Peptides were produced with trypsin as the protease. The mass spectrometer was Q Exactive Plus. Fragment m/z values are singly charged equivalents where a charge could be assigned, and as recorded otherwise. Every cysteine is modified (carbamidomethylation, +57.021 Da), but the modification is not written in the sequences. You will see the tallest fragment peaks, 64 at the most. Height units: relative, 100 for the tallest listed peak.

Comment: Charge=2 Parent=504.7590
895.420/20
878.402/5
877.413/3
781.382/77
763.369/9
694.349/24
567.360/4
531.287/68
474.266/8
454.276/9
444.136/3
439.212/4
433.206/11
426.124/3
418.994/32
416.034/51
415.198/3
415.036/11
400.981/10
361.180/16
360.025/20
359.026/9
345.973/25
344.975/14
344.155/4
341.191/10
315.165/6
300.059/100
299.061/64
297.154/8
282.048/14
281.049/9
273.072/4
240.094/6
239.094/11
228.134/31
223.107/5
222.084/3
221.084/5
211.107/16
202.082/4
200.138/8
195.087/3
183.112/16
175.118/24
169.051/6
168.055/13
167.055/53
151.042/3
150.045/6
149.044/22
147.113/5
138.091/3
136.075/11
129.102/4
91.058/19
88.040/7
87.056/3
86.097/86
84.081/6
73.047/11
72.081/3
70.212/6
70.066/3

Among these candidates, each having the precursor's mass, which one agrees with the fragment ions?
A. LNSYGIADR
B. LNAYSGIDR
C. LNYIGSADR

A fits best. b and y ions matched in the spectrum: 9 for A, 4 for B and 5 for C.

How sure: very strong, 99%
What each peak is: 86.097 [imm L/I], 87.056 [imm N], 88.040 [imm D], 136.075 [imm Y], 175.118 [y1], 200.138 [a2], 202.082 [int NS], 211.107 [b2-NH3], 228.134 [b2], 297.154 [b3-H2O], 315.165 [b3], 344.155 [y3-NH3], 361.180 [y3], 439.212 [y8-H2O²⁺], 474.266 [y4], 531.287 [y5], 694.349 [y6], 763.369 [y7-H2O], 781.382 [y7], 877.413 [y8-H2O], 878.402 [y8-NH3], 895.420 [y8]